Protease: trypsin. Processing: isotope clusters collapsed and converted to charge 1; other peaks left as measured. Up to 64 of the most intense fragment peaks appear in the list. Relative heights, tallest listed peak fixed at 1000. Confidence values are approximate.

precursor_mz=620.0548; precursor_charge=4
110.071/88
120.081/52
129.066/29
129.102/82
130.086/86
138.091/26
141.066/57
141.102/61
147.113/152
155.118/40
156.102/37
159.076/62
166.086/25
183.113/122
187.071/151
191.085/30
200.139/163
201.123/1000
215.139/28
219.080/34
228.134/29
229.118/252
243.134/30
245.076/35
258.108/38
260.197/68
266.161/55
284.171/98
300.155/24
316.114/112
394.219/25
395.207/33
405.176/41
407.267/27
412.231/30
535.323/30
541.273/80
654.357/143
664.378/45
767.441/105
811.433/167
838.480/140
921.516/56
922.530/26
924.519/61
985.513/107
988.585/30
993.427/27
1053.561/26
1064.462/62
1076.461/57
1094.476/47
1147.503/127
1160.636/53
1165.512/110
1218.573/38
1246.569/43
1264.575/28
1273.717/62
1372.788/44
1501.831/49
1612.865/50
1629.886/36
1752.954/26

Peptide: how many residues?
23 residues.

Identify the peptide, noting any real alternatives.
DLAGDSPVHGDLDTVM[Oxidation]ALIEQHK
Estimated probability: 99%

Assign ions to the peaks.
110.07 -> immonium H | 129.07 -> int(AG) | 129.10 -> y1-H2O+ | 130.09 -> y1-NH3+ | 147.11 -> y1+ | 191.09 -> int(M[Oxidation]A-CO) | 201.12 -> a2+ | 215.14 -> int(IE-CO) | 219.08 -> int(M[Oxidation]A) | 229.12 -> b2+ | 243.13 -> int(IE) | 258.11 -> int(EQ) | 266.16 -> y2-H2O+ | 284.17 -> y2+ | 300.16 -> b3+ | 394.22 -> y3-H2O+ | 395.21 -> y3-NH3+ | 412.23 -> y3+ | 541.27 -> y4+ | 654.36 -> y5+ | 767.44 -> y6+ | 838.48 -> y7+ | 921.52 -> y8-CH4SO+ | 985.51 -> y8+ | 1064.46 -> b11+